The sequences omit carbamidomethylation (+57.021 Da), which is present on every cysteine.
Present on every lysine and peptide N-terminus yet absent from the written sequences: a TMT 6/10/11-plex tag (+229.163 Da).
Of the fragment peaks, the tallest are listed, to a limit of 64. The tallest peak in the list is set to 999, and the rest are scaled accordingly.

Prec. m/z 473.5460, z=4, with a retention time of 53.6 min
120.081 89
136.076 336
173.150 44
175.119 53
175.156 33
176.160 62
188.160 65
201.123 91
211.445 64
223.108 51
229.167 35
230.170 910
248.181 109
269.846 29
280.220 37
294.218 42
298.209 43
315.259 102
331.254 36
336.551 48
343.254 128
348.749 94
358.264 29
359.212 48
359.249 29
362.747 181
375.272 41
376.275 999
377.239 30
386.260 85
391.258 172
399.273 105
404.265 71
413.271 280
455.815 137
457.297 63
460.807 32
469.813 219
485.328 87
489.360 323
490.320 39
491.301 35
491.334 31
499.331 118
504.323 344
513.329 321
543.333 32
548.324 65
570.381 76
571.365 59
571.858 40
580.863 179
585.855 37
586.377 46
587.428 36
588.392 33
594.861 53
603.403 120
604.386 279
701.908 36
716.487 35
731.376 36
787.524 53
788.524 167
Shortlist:
1) KHTLSYVDIK (99%)
PTMs: only the fixed ones
Elemental formula: C79[13C]12H150N17[15N]3O22
Share of listed intensity explained: 61%
Backbone bonds with an ion: 9 of 9
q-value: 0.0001
Species: Mus musculus
Fragment ions: [(136.08, "imm Y"), (201.12, "internal LS"), (230.17, "whole tag"), (294.22, "b1 2+"), (358.26, "y1-H2O"), (359.25, "y1-NH3"), (362.75, "b2 2+"), (376.28, "y1"), (404.27, "b3-H2O 2+"), (413.27, "b3 2+"), (460.81, "b4-H2O 2+"), (469.81, "b4 2+"), (489.36, "y2"), (504.32, "b5-H2O 2+"), (513.33, "b5 2+"), (585.86, "b6-H2O 2+"), (586.38, "y3-H2O"), (587.43, "b1"), (594.86, "b6 2+"), (604.39, "y3"), (701.91, "b8 2+")]

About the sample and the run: Sampled organism(s): Mus musculus. Sample conditions: material: liver. Enzyme used for proteolysis: trypsin. What were the spectra measured on? Q Exactive HF.